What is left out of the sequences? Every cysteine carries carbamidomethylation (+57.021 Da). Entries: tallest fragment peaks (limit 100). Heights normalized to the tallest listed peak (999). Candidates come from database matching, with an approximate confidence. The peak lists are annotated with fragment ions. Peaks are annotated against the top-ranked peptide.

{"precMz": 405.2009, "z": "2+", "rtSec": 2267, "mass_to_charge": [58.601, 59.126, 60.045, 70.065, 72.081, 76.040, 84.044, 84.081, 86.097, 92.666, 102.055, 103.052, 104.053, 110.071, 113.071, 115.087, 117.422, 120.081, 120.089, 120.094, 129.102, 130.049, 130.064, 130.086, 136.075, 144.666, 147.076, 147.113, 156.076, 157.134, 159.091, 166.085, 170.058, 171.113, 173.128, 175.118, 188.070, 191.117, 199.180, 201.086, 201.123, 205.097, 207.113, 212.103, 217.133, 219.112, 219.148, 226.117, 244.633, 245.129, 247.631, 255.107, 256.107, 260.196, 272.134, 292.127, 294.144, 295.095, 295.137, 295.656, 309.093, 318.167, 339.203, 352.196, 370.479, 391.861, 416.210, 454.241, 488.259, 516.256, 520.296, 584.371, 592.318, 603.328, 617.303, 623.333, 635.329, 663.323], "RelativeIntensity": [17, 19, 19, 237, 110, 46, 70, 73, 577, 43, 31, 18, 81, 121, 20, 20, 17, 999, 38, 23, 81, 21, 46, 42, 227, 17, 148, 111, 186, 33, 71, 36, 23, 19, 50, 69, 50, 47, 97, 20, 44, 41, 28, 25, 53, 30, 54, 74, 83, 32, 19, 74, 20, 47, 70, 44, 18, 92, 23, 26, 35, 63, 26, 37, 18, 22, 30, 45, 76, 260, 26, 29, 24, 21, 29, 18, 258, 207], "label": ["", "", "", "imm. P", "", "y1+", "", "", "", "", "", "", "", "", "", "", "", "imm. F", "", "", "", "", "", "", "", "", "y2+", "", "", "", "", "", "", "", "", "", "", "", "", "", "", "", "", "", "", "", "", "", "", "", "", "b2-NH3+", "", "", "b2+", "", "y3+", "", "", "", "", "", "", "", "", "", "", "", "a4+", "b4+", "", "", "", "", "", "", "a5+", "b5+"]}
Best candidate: DRPFFAG [80%]; alternatively none of these [20%]
Precursor neutral mass: 808.387 Da

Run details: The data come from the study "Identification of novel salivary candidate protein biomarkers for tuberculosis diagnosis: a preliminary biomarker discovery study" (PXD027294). Sample species: Homo sapiens. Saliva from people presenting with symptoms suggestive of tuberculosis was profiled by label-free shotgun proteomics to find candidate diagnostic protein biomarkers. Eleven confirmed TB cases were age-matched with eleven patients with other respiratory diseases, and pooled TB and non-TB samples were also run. Proteolysis: trypsin. Mass spectrometer Q Exactive, fragmentation HCD.